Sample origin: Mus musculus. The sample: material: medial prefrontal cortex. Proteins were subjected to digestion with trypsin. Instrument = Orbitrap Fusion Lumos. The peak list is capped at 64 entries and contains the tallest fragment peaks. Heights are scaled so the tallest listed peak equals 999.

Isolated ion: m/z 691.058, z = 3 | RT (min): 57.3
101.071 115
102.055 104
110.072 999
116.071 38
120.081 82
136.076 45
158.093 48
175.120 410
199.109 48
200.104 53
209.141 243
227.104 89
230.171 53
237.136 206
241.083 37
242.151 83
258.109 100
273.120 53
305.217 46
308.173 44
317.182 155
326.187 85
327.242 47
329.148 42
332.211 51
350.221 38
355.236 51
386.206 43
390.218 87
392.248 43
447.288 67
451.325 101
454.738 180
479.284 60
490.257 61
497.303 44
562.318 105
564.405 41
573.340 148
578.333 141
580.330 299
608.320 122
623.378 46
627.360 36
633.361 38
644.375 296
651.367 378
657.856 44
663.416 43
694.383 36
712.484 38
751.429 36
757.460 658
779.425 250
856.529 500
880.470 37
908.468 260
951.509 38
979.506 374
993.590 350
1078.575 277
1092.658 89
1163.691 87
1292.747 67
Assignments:
m/z 175.120: y1
m/z 573.340: y5
m/z 644.375: y6
m/z 757.460: y7
m/z 856.529: y8
m/z 993.590: y9
m/z 497.303: y9^2
m/z 1092.658: y10
m/z 1163.691: y11
m/z 1292.747: y12
m/z 392.248: b1
m/z 479.284: b2
m/z 580.330: b3
m/z 651.367: b4
m/z 779.425: b5
m/z 908.468: b6
m/z 979.506: b7
m/z 1078.575: b8
m/z 608.320: b9^2
m/z 657.856: b10^2
m/z 158.093: y1-NH3
m/z 273.120: y2-NH3
m/z 386.206: y3-NH3
m/z 562.318: b3-H2O
m/z 633.361: b4-H2O
m/z 751.429: a5
m/z 880.470: a6
m/z 951.509: a7
m/z 200.104: int(AQ)
m/z 209.141: int(VH-CO)
m/z 237.136: int(VH)
m/z 242.151: int(IAG)
m/z 258.109: int(QE)
m/z 308.173: int(AVH)
m/z 329.148: int(AQE)
m/z 350.221: int(HVI)
m/z 355.236: int(IAGL)
m/z 101.071: imm Q
m/z 102.055: imm E
m/z 110.072: imm H
m/z 305.217: tag ion
Candidates, best first:
1) (+304.21)-SSTAQEAVHVIAGLLDR (prob. 0.99)
Formula: C83[13C]7H152N24[15N]2O29; Monoisotopic mass: 2070.1394 Da; Bond coverage: 13 of 16; Protein: Secernin-2 (Scrn2, Q8VCA8); Position in protein: 125-141; Precursor neutral mass: 2070.152 Da; Residues whose order the peaks leave open: G13-D16